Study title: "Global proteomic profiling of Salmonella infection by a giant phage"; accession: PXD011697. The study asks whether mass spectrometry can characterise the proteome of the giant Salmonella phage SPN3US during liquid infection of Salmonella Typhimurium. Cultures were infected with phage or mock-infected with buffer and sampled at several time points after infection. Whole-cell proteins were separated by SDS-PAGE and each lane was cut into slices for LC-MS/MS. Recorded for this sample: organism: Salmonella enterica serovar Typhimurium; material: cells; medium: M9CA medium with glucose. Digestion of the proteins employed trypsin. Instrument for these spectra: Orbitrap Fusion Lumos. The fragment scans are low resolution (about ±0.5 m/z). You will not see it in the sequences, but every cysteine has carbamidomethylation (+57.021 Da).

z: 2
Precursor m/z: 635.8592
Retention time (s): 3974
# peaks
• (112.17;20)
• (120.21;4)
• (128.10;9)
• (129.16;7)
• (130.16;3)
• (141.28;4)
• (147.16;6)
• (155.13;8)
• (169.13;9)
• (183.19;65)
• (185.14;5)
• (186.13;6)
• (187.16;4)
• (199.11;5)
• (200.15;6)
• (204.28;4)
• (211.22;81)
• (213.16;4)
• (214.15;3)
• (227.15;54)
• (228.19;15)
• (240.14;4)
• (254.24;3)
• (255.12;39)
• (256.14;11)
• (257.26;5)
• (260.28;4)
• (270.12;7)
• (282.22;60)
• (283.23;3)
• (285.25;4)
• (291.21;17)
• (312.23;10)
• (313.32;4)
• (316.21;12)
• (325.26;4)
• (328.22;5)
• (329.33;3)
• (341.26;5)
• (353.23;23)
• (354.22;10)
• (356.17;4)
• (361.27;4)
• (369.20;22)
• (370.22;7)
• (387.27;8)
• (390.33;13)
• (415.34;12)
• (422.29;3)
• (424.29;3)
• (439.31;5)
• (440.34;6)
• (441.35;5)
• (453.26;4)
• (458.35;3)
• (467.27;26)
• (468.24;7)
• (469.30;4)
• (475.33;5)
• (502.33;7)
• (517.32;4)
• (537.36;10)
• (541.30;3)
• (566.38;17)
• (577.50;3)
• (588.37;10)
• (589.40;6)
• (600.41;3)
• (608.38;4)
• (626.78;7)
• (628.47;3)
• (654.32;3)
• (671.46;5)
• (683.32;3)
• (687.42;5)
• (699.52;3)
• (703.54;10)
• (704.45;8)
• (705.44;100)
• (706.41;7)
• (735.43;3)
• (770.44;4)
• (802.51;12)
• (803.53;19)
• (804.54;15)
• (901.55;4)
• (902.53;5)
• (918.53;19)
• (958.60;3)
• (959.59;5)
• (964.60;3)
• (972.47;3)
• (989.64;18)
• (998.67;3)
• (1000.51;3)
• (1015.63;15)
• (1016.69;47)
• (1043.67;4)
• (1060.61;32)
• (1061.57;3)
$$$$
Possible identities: {"[Delta:H(2)C(2)]-IAAANVPAFVSGK": 0.90}
PTMs: an acetaldehyde adduct on the N-terminus | Theoretical neutral mass: 1269.7081 Da | Intensity explained: 51% | Bonds covered: 11 of 12 | Measured neutral mass: 1269.704 Da | Order taken from the database: I1-A2
Identified fragments: a1 (112.17); F immonium (120.21); y1 (147.16); a2 (183.19); y2-18 (186.13); y2 (204.28); b2 (211.22); a3 (254.24); b3 (282.22); y3 (291.21); a4 (325.26); b4 (353.23); y4 (390.33); a5 (439.31); b5 (467.27); b5 iso1 (468.24); y5 (537.36); b6 (566.38); y6 (608.38); y7-18 (687.42); y7 (705.44); y7 iso1 (706.41); y8 (804.54); y9-17 (901.55); y9 (918.53); y10 (989.64); y11 (1060.61); y11 iso1 (1061.57)